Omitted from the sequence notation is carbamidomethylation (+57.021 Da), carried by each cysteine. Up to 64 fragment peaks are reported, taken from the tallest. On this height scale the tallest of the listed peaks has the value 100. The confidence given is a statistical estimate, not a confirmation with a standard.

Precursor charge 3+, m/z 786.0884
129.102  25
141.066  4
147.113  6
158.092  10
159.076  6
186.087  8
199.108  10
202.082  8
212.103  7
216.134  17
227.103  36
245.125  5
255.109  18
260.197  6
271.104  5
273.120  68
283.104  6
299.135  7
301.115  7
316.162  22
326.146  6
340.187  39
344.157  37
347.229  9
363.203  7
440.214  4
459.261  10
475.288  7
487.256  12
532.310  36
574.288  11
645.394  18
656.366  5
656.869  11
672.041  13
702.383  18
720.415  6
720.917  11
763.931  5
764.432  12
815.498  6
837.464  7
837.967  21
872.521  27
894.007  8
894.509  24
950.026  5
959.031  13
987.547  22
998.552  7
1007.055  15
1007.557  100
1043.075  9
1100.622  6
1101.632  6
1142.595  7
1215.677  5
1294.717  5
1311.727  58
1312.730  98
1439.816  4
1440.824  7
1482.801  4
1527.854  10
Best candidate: ASNAPELFSKPNIDGGLIGGASLK [0.99]
PTMs: none
Chemical formula: C104H170N28O34
Protein: Triosephosphate isomerase (tpiA, A0A2M8TS90)
Protein's organism: Prevotella intermedia
Observed mass: 2355.243 Da
Stretches of unproven order: A1-S2, P5-E6, G16-L17, G20-A21
Ions assigned: 273.12 [b3], 1311.73 [y14], 340.19 [internal PEL], 344.16 [b4], 532.31 [y6], 227.10 [internal PE], 872.52 [y10], 129.10 [y1-H2O], 316.16 [a4], 987.55 [y11], 702.38 [internal PELFSK], 255.11 [b3-H2O], 645.39 [y7], 216.13 [internal SK], 1007.06 [y20^2+], 487.26 [internal PELF], 574.29 [internal PELFS], 199.11 [internal PE-CO], 158.09 [internal NA-CO], 347.23 [y3], 186.09 [internal NA], 202.08 [internal SN], 894.01 [y18^2+], 837.46 [y17^2+], 1440.82 [y15 13C], 212.10 [internal PN], 1142.60 [b11], 475.29 [y5], 363.20 [internal FSK], 147.11 [y1], 159.08 [b2], 720.42 [y15^2+], 326.15 [b4-H2O], 1101.63 [y12 13C], 1100.62 [y12], 260.20 [y2], 815.50 [y9], 656.37 [y14^2+], 763.93 [y16^2+], 245.13 [a3], 1439.82 [y15], 440.21 [internal PNID], 141.07 [b2-H2O]

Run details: The biological source of the sample is Prevotella intermedia ATCC 25611 = DSM 20706. The sample: strain: ATCC 25611. Protein cleavage by trypsin. How were the spectra acquired? On Orbitrap Fusion Lumos, using HCD.